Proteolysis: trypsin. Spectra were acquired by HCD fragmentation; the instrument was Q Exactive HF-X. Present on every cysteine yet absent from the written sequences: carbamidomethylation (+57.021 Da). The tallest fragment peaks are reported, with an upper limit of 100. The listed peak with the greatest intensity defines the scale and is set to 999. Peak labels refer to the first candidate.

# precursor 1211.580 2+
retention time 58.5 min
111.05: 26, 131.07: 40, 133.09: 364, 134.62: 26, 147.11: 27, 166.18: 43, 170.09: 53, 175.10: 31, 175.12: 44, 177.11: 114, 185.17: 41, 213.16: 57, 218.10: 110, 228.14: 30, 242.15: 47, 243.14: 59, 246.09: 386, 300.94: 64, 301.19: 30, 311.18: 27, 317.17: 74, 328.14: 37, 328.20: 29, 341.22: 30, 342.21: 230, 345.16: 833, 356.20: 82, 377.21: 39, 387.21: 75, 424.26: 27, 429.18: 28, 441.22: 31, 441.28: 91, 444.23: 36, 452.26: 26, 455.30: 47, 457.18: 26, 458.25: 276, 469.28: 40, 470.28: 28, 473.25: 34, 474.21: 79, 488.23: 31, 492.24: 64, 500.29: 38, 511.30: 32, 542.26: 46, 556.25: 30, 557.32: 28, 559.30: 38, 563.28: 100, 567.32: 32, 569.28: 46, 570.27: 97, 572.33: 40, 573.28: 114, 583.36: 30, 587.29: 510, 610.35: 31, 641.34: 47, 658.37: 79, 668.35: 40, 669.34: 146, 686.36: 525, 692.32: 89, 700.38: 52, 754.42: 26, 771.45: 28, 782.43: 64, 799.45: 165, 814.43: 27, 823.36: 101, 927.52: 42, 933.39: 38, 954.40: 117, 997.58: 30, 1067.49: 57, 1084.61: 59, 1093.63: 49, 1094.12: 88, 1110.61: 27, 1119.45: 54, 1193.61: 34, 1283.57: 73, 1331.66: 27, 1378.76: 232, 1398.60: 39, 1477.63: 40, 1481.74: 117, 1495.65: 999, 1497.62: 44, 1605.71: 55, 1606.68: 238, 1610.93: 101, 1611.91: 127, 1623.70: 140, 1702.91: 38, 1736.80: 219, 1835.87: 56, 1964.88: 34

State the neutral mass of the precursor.
Applying (m/z − 1.00728) × 2 yields 2421.145 Da.

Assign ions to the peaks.
147.11 is y1, 377.21 is y3, 492.24 is y4, 563.28 is y5, 692.32 is y6, 823.36 is y7, 954.40 is y8, 1067.49 is y9, 1283.57 is y11, 1398.60 is y12, 1495.65 is y13, 1623.70 is y14, 1736.80 is y15, 1835.87 is y16, 246.09 is b2, 345.16 is b3, 458.25 is b4, 587.29 is b5, 686.36 is b6, 799.45 is b7, 927.52 is b8, 1477.63 is y13-H2O, 1605.71 is y14-H2O, 1606.68 is y14-NH3, 328.14 is b3-NH3, 441.22 is b4-NH3, 569.28 is b5-H2O, 570.27 is b5-NH3, 668.35 is b6-H2O, 669.34 is b6-NH3, 782.43 is b7-NH3, 218.10 is a2, 317.17 is a3, 559.30 is a5, 658.37 is a6, 185.17 is int. VI-CO, 213.16 is int. VI, 242.15 is int. IQ, 243.14 is int. IE, 341.22 is int. VIQ, 342.21 is int. VIE, 473.25 is int. MVIE

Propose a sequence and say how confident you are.
NMVIEVIQPDSEIMMEADTEK
Estimated confidence: 99%

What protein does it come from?
histidine kinase (CKN69_02335, A0A2R8A407, Carnobacterium divergens), residues 244 to 264; number of other genes with the same peptide: 1.

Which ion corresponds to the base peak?
At m/z 1495.65 the ion is y13, which denotes the last 13 residues (PDSEIMMEADTEK), charge 1+.

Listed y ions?
y1, y3, y4, y5, y6, y7, y8, y9, y11, y12, y13, y14, y15 and y16.